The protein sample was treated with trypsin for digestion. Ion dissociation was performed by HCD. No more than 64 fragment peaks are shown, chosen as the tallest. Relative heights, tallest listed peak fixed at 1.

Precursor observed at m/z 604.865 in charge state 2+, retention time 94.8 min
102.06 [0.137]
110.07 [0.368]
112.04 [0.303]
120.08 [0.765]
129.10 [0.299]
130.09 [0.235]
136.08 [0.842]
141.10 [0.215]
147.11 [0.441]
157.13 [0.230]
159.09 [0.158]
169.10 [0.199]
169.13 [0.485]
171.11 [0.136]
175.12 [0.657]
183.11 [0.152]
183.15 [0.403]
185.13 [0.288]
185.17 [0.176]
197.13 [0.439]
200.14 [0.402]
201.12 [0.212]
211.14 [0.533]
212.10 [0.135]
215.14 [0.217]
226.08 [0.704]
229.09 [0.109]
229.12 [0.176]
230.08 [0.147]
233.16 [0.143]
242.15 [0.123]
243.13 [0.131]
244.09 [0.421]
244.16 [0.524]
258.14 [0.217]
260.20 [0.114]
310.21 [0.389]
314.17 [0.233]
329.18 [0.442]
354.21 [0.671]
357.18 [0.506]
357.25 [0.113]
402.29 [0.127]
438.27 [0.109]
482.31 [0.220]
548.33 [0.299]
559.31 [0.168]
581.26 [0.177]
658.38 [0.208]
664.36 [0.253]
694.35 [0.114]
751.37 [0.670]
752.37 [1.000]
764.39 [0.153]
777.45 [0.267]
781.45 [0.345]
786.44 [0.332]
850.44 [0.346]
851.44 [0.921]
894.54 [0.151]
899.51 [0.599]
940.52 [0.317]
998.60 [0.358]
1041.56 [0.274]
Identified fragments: 899.51 is y8, 211.14 is b2, 244.16 is y2, 147.11 is y1, 183.15 is a2, 310.21 is b3, 998.60 is y9, 786.44 is y7, 548.33 is y10++, 129.10 is y1-H2O, 130.09 is y1-NH3, 658.38 is y6, 559.31 is y5, 357.25 is y3, 438.27 is PVLQ internal
Sequence: LPVLQVSDLPK
Estimated confidence: 99%
Not ruled out: nothing close
Molecular formula: C56H97N13O16; Theoretical neutral mass: 1207.7176 Da; Matched intensity: 24%; Backbone bonds with an ion: 9 of 10; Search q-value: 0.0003; Observed mass: 1207.715 Da; Order taken from the database: S7-D8
Another precursor seems to contribute: LAEIGELPPLR, 2+, precursor 604.36. Ions: 175.12 is y1, 185.13 is b2, 314.17 is b3, 482.31 is y4, 781.45 is y7, 894.54 is y8